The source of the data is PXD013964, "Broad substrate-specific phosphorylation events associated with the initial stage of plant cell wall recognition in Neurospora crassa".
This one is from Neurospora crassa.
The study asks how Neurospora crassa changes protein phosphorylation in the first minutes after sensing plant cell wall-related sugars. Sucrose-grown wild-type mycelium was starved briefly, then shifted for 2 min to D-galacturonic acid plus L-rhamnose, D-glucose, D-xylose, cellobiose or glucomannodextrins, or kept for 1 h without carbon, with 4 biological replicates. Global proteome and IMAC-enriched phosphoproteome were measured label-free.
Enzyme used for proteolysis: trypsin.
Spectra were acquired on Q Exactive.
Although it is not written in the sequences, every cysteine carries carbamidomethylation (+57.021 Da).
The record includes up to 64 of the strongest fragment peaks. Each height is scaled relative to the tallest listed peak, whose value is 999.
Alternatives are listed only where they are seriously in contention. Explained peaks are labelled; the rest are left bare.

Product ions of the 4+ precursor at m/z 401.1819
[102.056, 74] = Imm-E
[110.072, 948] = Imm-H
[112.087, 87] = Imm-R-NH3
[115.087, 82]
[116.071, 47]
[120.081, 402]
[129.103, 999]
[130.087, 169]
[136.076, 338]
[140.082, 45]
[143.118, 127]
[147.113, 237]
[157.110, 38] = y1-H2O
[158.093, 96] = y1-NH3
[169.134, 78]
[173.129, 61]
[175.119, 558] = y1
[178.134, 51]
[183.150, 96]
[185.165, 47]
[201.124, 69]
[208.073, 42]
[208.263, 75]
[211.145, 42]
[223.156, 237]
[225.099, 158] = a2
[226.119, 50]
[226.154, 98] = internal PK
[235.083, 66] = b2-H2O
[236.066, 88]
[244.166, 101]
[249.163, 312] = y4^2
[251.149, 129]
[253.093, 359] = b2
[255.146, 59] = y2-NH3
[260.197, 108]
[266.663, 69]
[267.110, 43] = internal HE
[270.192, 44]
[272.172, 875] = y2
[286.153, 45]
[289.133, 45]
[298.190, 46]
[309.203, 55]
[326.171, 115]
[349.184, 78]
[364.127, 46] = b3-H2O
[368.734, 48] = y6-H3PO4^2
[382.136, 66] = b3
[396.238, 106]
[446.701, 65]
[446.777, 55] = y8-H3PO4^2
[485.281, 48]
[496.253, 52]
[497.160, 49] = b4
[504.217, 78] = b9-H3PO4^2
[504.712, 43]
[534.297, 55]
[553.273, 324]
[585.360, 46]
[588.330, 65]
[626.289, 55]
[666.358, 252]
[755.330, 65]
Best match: DHEDDGVRT(+79.97)PKPR
Reliability: very high
Mods: phosphorylation on T9; Formula: C62H101N22O26P; Theoretical neutral mass: 1600.6995 Da; Error: -0.6 ppm; Share of listed intensity explained: 43%; Measured neutral mass: 1600.698 Da